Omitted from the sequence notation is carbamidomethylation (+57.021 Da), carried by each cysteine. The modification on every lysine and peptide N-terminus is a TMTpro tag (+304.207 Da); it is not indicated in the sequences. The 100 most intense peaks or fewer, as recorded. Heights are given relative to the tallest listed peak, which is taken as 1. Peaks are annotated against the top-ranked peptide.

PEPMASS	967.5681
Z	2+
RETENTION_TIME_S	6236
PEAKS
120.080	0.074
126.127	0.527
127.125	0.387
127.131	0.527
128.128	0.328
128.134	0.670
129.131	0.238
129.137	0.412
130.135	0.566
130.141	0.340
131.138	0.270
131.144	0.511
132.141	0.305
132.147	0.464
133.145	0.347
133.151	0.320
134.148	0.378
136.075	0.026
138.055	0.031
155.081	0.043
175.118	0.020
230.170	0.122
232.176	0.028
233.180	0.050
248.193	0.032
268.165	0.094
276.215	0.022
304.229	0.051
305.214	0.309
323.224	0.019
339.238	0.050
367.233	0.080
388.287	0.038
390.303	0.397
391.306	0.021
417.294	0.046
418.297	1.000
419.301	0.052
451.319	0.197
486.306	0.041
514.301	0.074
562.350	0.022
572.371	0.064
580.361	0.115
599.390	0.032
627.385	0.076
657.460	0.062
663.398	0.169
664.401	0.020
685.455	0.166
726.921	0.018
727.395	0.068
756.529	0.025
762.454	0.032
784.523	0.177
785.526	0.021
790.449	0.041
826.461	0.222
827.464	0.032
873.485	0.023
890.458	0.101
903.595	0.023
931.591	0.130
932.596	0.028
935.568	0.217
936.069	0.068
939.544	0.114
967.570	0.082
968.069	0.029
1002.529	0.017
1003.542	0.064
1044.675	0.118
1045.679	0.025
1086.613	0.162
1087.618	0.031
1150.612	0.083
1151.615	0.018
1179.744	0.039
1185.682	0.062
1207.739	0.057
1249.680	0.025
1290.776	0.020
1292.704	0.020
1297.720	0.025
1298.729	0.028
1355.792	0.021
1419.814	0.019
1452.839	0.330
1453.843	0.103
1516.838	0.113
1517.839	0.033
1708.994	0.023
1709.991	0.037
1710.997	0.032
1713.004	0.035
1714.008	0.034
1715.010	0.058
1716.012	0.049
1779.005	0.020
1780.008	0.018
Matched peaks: 418.297: b1, 128.134: reporter, 130.135: reporter, 126.127: reporter, 127.131: reporter, 131.144: reporter, 132.147: reporter, 129.137: reporter, 390.303: a1, 127.125: reporter, 134.148: reporter, 133.145: reporter, 130.141: reporter, 1452.839: y10-CH4SO, 128.128: reporter, 133.151: reporter, 305.214: tag ion, 132.141: reporter, 131.138: reporter, 129.131: reporter, 826.461: y4-CH4SO, 935.568: p-CH4SO 2+, 451.319: y1, 784.523: b5, 663.398: y3-CH4SO, 685.455: b4, 1086.613: y6-CH4SO, 931.591: b6, 1044.675: b7, 580.361: y2, 939.544: y5-CH4SO, 1516.838: y10, 1453.843: y10-CH4SO 13C, 890.458: y4, 268.165: int PGL, 1150.612: y6, 967.570: p 2+, 367.233: int PGLV, 627.385: int PGLVFL, 514.301: int PGLVF, 120.080: imm(F), 936.069: p-CH4SO 2+ 13C, 727.395: y3, 1003.542: y5, 572.371: b3, 657.460: a4, 1185.682: y7-CH4SO, 1207.739: b8, 419.301: b1 13C, 155.081: int PG, 1179.744: a8, 1517.839: y10 13C, 827.464: y4-CH4SO 13C, 1087.618: y6-CH4SO 13C, 968.069: p 2+ 13C, 932.596: b6 13C, 136.075: imm(Y), 756.529: a5, 1045.679: b7 13C, 1249.680: y7, 903.595: a6, 562.350: y2-H2O, 391.306: a1 13C, 1355.792: y9-CH4SO, 785.526: b5 13C, 664.401: y3-CH4SO 13C, 1290.776: b9-CH4SO, 1419.814: b10-CH4SO, 1151.615: y6 13C
First choice: LPGLVFLYM[Oxidation]EK
Confidence: 0.99
Calculated mass: 1933.1244 Da; Precursor error: -1.4 ppm; Matched intensity: 92%; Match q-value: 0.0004; Species: Homo sapiens; Precursor neutral mass: 1933.122 Da; Order not shown by the fragments: P2-G3

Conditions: This one is from Homo sapiens. Proteins were subjected to digestion with trypsin. MS/MS on Orbitrap Exploris 480, fragmentation by HCD.